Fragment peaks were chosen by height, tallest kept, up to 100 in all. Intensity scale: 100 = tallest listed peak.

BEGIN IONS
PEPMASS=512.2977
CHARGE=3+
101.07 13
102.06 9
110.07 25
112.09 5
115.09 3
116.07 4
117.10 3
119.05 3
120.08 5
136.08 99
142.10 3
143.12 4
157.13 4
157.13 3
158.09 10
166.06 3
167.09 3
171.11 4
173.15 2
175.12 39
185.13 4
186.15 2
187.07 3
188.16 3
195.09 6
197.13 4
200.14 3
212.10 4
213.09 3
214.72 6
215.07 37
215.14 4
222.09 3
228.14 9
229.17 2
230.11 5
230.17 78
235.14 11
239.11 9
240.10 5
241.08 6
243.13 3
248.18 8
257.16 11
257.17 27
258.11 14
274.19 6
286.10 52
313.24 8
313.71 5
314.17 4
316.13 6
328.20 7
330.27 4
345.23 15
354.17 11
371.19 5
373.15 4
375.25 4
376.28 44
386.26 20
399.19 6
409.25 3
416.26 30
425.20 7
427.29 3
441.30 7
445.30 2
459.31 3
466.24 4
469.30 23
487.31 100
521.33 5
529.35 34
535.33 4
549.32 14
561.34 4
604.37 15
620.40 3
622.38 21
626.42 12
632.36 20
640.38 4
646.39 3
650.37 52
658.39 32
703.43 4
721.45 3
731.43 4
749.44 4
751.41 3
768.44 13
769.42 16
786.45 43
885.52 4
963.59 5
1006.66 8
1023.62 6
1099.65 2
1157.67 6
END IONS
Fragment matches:
y1 +R 175.12
y2 +V 274.19
y3 +A 345.23
y4 +A 416.26
y5 +L 529.35
y6 +E 658.39
y7 +Q 786.45
y8 +V 885.52
b2 +EK[TMT6plex] 487.31
b3 +Y 650.37
b4 +V 749.44
y1-NH3 158.09
y2-NH3 257.16
y3-NH3 328.20
y6-H2O 640.38
y7-H2O 768.44
y7-NH3 769.42
b2-H2O 469.30
b3-H2O 632.36
b4-H2O 731.43
a1 102.06
a2 459.31
a3 622.38
a4 721.45
AV-CO internal 143.12
LA-CO internal 157.13
AV internal 171.11
LA internal 185.13
VQ-CO internal 200.14
EL-CO internal 215.14
VQ internal 228.14
QE-CO internal 230.11
QE-H2O internal 240.10
EL internal 243.13
QE internal 258.11
ELA internal 314.17
QEL internal 371.19
K[TMT6plex]Y internal 521.33
K[TMT6plex]YV internal 620.40
Imm-Q 101.07
Imm-R-NH3 112.09
Imm-Y 136.08
intact tag 230.17
Possible sequences:
1. EK[TMT6plex]YVQELAAVR, probability 0.99
PTMs: a TMT 6/10/11-plex tag on K2
Formula: C66[13C]4H116N17[15N]O20
Calculated monoisotopic mass: 1533.8718 Da
Error: -0.3 ppm
Intensity explained: 62%
Backbone bonds with an ion: 9 of 10
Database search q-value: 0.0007
Protein: Nuclear mitotic apparatus protein 1 (NUMA1, Q14980)
Residues: 1474-1484
Order taken from the database: E1-K2

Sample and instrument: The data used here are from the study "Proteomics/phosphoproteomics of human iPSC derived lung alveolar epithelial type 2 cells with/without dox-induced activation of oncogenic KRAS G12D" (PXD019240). The material is from Homo sapiens. Recorded for this sample: strain: iPSC line with NKX2-1 GFP and SFTPC tdTomato reporters; material: iPSC-derived alveolar epithelial type 2 cells; genotype: doxycycline-inducible KRAS G12D in AAVS1; extract: whole proteome; tmt mix: doxycycline vs vehicle. Proteins were subjected to digestion with trypsin. Data acquired on Q Exactive HF-X. Multiply charged fragments may be listed at their singly charged m/z, since the data were charge-deconvoluted.